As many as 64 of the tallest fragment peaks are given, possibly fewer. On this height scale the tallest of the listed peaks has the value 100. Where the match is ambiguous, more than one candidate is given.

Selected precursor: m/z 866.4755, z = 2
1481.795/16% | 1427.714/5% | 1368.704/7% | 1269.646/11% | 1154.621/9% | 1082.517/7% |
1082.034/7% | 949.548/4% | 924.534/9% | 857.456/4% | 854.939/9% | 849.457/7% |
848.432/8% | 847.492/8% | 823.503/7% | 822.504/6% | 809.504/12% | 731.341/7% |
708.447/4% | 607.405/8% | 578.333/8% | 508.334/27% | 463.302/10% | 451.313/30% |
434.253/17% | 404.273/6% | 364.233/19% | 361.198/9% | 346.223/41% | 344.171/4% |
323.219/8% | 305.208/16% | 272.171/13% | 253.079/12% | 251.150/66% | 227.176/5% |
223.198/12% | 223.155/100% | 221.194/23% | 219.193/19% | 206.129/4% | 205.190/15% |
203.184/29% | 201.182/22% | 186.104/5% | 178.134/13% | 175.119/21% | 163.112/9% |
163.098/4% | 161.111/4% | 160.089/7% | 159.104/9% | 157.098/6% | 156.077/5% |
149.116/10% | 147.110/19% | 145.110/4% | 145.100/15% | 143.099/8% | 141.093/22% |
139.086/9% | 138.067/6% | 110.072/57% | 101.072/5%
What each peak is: 110.072 imm(H) | 157.098 int VG | 223.155 a2 | 227.176 int IL | 251.150 b2 | 346.223 b3-18 | 364.233 b3 | 451.313 y1 | 463.302 b4 | 508.334 y2 | 578.333 b5 | 607.405 y3 | 708.447 y4 | 809.504 y5 | 857.456 precursor-18(2+) | 924.534 y6 | 1154.621 y8 | 1269.646 y9 | 1368.704 y10 | 1481.795 y11
Candidates:
1. HILVDTEDTTVGK[iTRAQ8plex] (99%)
Modified residues: an iTRAQ 8-plex tag on K13
Formula: C68[13C]7H126N19[15N]O26
Organism: Penaeus vannamei
Precursor neutral mass: 1730.936 Da
Residues the ladder does not order: H1-I2, T6-E7

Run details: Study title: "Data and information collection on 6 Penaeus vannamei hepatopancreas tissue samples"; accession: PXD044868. The sample is from Penaeus vannamei. Sample details: material: hepatopancreas; treatment: white spot syndrome virus infection; time: 12 h post infection. Proteolysis: trypsin. Instrument = Q Exactive HF.